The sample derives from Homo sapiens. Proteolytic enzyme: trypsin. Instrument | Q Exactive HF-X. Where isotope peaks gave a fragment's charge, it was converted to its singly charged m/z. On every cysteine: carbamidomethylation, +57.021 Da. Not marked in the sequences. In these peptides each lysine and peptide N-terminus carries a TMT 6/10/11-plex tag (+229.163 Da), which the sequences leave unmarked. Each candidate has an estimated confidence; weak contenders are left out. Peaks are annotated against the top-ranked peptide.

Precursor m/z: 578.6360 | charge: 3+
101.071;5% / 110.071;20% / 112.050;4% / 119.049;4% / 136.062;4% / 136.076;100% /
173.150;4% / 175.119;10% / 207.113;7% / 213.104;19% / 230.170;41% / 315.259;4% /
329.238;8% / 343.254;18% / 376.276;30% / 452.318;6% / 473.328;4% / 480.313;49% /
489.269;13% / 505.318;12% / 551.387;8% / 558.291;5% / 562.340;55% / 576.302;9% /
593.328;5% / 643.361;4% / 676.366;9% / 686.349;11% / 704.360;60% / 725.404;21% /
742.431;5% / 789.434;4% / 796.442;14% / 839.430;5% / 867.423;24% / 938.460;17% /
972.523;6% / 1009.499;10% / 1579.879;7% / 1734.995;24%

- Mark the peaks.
    376.276 y1
  505.318 y2
  562.340 y3
  725.404 y4
  796.442 y5
  329.238 b1
  489.269 b2
  576.302 b3
  704.360 b4
  867.423 b5
  938.460 b6
  1009.499 b7
  558.291 b3-H2O
  686.349 b4-H2O
  676.366 a4
  839.430 a5
  101.071 imm Q
  136.076 imm Y
  230.170 intact tag

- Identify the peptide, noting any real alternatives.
  VCSQYAAYGEK - 99%

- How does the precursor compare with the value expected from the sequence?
  By calculation the m/z is 578.6359, which means an error of +0.1 ppm.